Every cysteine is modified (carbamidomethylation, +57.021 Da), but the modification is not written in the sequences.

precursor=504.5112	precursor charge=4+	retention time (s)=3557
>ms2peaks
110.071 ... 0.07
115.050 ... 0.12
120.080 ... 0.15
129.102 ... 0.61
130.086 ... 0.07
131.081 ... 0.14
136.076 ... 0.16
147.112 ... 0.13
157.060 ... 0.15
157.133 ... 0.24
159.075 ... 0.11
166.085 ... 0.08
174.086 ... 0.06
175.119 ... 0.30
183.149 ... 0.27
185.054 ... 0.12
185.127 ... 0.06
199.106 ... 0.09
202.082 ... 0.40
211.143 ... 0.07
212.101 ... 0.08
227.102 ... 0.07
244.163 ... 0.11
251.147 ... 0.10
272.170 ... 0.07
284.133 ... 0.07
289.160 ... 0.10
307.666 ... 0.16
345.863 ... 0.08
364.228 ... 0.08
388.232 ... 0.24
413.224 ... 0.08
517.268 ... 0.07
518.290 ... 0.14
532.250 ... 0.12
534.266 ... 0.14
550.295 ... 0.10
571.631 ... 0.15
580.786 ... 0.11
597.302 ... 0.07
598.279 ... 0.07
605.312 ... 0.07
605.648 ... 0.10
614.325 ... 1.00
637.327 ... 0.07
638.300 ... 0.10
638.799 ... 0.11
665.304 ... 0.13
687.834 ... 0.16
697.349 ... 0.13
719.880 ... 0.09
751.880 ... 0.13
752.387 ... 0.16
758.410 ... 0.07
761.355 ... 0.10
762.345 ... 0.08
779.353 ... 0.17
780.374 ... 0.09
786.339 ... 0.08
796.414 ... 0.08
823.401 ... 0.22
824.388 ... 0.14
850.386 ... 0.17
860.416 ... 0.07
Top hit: SNTPIKVDGKDVM(ox)PEVNR - secure
Modified residues: oxidation on M13; Matched intensity: 43%; Cleavages seen: 13 of 17; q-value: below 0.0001; Measured neutral mass: 2014.016 Da; Order not fixed by the main ion series: S1-N2, P4-I5, G9-D11
Identified fragments: {"y_1": 175.119, "y_2": 289.160, "y_3": 388.232, "y_4": 517.268, "y_5": 614.325, "y_5(2+)": 307.666, "y_6": 761.355, "y_7": 860.416, "y_10(2+)": 580.786, "y_11(2+)": 638.300, "y_12(2+)": 687.834, "y_13(2+)": 751.880, "y_15(3+)": 571.631, "y_16(3+)": 605.312, "b_2": 202.082, "y_5-NH3": 597.302, "y_13-CH4SO(2+)": 719.880, "b_2-NH3": 185.054, "a_2": 174.086, "y_16(3+) M+1": 605.648, "y_11(2+) M+1": 638.799, "y_13(2+) M+1": 752.387}

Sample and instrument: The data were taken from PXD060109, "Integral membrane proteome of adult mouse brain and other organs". Material from Mus musculus was analysed. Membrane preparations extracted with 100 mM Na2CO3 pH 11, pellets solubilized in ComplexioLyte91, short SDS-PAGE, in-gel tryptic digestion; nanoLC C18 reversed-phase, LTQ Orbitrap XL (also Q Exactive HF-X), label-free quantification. Cleavage enzyme: trypsin.